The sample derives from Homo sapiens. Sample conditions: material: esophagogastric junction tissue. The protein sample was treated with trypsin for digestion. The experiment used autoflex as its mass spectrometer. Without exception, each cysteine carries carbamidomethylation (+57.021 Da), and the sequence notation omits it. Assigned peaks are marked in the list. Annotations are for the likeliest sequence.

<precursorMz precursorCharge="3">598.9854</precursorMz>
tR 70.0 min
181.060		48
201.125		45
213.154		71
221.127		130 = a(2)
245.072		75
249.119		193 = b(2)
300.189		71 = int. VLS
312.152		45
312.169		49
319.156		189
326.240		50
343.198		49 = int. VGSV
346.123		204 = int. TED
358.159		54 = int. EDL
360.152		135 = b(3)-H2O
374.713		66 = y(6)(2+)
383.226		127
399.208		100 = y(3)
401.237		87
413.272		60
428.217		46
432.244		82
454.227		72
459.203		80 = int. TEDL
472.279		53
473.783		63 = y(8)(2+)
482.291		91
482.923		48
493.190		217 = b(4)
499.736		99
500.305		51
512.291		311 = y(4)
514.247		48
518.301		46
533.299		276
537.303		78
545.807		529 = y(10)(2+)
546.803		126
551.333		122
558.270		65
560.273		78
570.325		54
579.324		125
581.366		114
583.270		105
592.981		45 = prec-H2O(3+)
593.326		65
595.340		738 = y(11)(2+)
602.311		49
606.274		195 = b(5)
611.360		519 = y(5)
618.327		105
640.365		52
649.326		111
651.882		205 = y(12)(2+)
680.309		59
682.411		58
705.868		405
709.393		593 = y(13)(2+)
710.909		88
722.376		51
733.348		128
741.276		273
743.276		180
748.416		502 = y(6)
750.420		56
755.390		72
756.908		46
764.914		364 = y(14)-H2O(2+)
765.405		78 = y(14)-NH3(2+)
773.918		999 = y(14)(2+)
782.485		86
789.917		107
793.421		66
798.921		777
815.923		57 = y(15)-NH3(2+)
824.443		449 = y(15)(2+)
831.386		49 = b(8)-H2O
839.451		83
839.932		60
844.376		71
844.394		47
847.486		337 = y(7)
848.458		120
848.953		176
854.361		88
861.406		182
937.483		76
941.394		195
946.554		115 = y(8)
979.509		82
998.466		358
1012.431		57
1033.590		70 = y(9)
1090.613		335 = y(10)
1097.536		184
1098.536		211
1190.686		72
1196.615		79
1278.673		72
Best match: FTEDLVGSVVHVLSHR, probability 0.99
Modified residues: none
Molecular formula: C80H127N23O24
Theoretical neutral mass: 1793.9424 Da
Matched intensity: 51%
Backbone bonds with an ion: 13 of 15
Organism: Homo sapiens